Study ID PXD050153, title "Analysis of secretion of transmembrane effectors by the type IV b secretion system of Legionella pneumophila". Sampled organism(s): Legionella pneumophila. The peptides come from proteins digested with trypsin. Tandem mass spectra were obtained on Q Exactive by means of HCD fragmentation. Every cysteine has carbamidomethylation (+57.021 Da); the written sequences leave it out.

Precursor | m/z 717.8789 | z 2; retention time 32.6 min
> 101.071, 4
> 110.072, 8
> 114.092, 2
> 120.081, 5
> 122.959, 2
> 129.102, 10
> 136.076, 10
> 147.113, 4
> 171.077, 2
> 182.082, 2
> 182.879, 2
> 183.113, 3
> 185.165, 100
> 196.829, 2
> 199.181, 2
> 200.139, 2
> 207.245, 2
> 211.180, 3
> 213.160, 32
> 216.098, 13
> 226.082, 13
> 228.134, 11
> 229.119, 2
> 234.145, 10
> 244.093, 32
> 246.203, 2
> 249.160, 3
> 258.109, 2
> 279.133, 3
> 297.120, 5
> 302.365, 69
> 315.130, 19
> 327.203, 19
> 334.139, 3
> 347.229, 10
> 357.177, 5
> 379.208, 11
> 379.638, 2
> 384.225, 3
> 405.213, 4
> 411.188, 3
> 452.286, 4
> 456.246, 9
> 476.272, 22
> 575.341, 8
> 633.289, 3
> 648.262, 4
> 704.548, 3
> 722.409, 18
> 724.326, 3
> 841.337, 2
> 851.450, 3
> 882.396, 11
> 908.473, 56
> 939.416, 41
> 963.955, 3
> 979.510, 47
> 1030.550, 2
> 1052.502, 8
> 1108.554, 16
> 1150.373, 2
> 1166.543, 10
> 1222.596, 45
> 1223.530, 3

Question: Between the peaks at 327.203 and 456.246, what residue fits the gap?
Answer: The gap equals 129.043 and corresponds to glutamate (E), which has a residue mass of 129.043.

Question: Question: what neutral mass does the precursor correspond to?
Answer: 1433.743 Da, found by subtracting 1.00728 from the m/z and multiplying the difference by 2.

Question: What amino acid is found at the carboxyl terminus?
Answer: The residue is lysine (K).

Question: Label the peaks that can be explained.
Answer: a2 185.165, y8 908.473, y9 979.510, y11 1222.596, internal NE 244.093, b2 213.160, y4 476.272, b3 327.203, internal NEA 315.130, y6 722.409, y10 1108.554, internal NE-18 226.082, internal NE-28 216.098, internal IN 228.134, y3 347.229, y2 234.145, y1-18 129.102, b4 456.246, y5 575.341, internal INE 357.177, internal NEA-18 297.120, imm(F) 120.081, y1 147.113, internal GEF 334.139, y7 851.450, internal IN-28 200.139, internal VE 229.119, internal EAG 258.109

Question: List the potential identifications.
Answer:
1) VINEAGEFVELSK (confidence 0.99)

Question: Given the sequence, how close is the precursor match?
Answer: We calculate m/z 717.8774, so the error is +2.1 ppm.

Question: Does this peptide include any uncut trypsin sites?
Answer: No site was missed.

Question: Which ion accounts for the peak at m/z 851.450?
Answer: The ion y7 accounts for m/z 851.450: the last 7 residues (EFVELSK), charge 1+.